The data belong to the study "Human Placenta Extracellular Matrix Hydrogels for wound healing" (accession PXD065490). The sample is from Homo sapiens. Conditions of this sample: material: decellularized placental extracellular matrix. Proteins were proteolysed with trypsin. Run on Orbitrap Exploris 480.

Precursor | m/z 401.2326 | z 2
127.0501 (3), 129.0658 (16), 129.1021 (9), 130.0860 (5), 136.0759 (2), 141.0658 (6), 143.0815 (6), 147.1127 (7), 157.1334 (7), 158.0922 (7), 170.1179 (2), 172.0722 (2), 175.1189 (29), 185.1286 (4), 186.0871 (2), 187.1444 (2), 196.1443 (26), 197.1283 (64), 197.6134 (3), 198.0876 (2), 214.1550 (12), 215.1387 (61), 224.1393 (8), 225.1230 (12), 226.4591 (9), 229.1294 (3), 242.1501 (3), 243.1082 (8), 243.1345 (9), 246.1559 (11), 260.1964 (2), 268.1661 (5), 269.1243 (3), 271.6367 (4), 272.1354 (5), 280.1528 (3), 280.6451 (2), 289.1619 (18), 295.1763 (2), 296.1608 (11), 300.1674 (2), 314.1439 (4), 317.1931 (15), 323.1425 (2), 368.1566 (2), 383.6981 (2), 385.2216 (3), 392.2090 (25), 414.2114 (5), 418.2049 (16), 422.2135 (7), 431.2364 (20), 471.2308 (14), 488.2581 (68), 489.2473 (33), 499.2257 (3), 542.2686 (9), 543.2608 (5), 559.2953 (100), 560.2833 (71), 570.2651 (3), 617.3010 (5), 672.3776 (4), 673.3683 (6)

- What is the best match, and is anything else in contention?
  1. KIAAENR, 99%

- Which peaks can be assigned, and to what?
  560.2833 [y5], 489.2473 [y4], 175.1189 [y1], 289.1619 [y2], 418.2049 [y3], 471.2308 [y4-H2O], 542.2686 [y5-H2O], 158.0922 [y1-NH3], 673.3683 [y6], 272.1354 [y2-NH3], 543.2608 [y5-NH3], 271.6367 [y5-H2O++], 280.6451 [y5++]

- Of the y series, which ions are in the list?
  y1, y2, y3, y4, y5 and y6.

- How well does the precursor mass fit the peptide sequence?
  The calculated value is m/z 401.2325, and the resulting error is +0.2 ppm.

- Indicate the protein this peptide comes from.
  Mitochondrial tRNA-specific 2-thiouridylase 1 (TRMU, O75648), residues 202 to 208.

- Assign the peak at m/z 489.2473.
  The ion at m/z 489.2473 is y4, corresponding to the last 4 residues (AENR), charge 1+.